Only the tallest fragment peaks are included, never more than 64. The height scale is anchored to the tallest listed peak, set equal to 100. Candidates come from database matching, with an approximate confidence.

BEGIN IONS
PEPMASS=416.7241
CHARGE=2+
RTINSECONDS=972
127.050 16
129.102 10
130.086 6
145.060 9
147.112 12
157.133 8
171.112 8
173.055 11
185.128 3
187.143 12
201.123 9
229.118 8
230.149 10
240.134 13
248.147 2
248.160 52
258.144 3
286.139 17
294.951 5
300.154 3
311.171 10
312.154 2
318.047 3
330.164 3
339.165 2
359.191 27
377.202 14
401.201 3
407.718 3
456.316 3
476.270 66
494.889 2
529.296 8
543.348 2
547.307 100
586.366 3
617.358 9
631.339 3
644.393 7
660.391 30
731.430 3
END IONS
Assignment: GDLAVETK, firm, 99%
PTMs: none; Chemical formula: C35H61N9O14; Precursor error: -0.2 ppm; Explained intensity: 82%; Bonds covered: 6 of 7; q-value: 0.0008; Source protein: Pyruvate kinase (SS50377_16865, V6LRS9); Location: 244-251; Organism: Spironucleus salmonicida; Precursor neutral mass: 831.434 Da; Order taken from the database: G1-D2
Marked peaks:
129.10 → y_1-H2O
130.09 → y_1-NH3
145.06 → a_2
147.11 → y_1
157.13 → int LA-CO
171.11 → int AV
173.06 → b_2
185.13 → int LA
201.12 → int DL-CO
229.12 → int DL
230.15 → y_2-H2O
248.16 → y_2
258.14 → a_3
286.14 → b_3
300.15 → int DLA
312.15 → int VET-H2O
330.16 → int VET
339.17 → b_4-H2O
359.19 → y_3-H2O
377.20 → y_3
401.20 → int AVET
407.72 → parent-H2O^2
476.27 → y_4
529.30 → y_5-H2O
547.31 → y_5
660.39 → y_6

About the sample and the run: The biological source of the sample is Spironucleus salmonicida. Native anti-HA co-immunoprecipitation from wild-type and HA-CHC transgenic S. salmonicida trophozoites without cross-linking; SDS-PAGE, Instant blue staining, in-gel trypsin digestion; label-free LC-MS/MS on Orbitrap Fusion Lumos; Scaffold spectral-count filtering. The proteins had been digested by trypsin. Instrument: Orbitrap Fusion Lumos.